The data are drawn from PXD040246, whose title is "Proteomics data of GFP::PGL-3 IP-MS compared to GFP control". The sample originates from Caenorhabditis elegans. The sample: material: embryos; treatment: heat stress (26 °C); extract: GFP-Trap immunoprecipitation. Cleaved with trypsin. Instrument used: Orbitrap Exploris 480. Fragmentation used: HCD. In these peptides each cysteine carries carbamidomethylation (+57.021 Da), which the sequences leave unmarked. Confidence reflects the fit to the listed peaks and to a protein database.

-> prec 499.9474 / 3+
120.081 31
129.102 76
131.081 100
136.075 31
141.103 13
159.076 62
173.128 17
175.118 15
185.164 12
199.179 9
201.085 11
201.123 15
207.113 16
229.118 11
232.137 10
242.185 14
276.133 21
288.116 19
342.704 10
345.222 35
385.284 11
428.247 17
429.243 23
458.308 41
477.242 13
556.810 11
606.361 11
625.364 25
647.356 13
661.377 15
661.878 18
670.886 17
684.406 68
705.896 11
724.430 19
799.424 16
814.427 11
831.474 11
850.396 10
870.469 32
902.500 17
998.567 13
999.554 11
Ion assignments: 175.118: y1 | 232.137: y2 | 345.222: y3 | 458.308: y4 | 684.406: y6 | 342.704: y6++ | 799.424: y7 | 870.469: y8 | 998.567: y9 | 705.896: y13++ | 159.076: b2 | 288.116: b3 | 814.427: b8 | 661.377: y12-H2O++ | 661.878: y12-NH3++ | 131.081: a2 | 201.085: int(AE) | 201.123: int(EV-CO) | 229.118: int(EV) | 242.185: int(LK) | 428.247: int(LKAD)
Interpretation: SAEVLKADPELIGR, almost certain, 99%
Modifications: none; Formula: C65H112N18O22; Theoretical neutral mass: 1496.8199 Da; Intensity explained: 56%; Cleavages seen: 11 of 13; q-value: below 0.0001; Taxon: Caenorhabditis elegans